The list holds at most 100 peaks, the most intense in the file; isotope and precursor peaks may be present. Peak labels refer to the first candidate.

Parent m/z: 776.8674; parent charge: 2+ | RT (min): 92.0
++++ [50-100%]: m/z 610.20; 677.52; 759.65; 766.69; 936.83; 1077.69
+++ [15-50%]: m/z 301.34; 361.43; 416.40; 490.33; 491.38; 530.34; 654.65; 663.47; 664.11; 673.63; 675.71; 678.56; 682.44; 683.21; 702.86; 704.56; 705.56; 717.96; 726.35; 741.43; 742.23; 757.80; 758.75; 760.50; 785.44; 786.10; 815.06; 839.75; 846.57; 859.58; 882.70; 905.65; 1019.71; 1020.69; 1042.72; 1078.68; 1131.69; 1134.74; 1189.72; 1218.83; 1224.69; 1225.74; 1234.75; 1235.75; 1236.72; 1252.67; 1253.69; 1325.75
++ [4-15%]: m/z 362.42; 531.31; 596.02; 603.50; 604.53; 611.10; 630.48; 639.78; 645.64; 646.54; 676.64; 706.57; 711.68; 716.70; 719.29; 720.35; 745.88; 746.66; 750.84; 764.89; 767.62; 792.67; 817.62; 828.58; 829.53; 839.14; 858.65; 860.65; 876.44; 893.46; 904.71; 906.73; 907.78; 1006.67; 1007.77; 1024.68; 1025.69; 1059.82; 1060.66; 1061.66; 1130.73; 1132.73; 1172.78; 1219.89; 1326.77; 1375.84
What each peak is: y3 at 416.40 | y4 at 530.34 | y5 at 677.52 | y7 at 905.65 | y8 at 1020.69 | y9 at 1077.69 | y10 at 1224.69 | y11 at 1325.75 | y11++ at 663.47 | b8 at 876.44 | b11 at 1252.67 | b6-H2O at 630.48 | b8-H2O at 858.65 | b8-NH3 at 859.58 | b9-NH3 at 1006.67 | b11-H2O at 1234.75 | y2 or a3 at 301.34 | y5 iso1 at 678.56 | b8-NH3 iso1 at 860.65 | y7 iso1 at 906.73 | y9 iso1 at 1078.68 | y10 iso1 at 1225.74 | b11 iso1 at 1253.69 | y11 iso1 at 1326.77
Best match: LNTFGDEVFNDPK[Carbamidomethyl]
Match confidence: 0.30
Other contenders: LNTFGDEVFND[Carbamidomethyl]PK, probability 0.05
The peaks do not settle the modification site.
Observed mass: 1551.720 Da

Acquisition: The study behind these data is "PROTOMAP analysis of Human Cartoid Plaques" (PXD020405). Sample origin: Homo sapiens. Sample details: material: carotid atherosclerotic plaque tissue; clinical group: carotid atherosclerosis; method: SDS-PAGE in-gel tryptic digest, label-free LC-MS/MS; fraction: gel band 1. Cleaved with trypsin. Fragmented using CID. Fragment masses are of low resolution, good to about 0.5 m/z.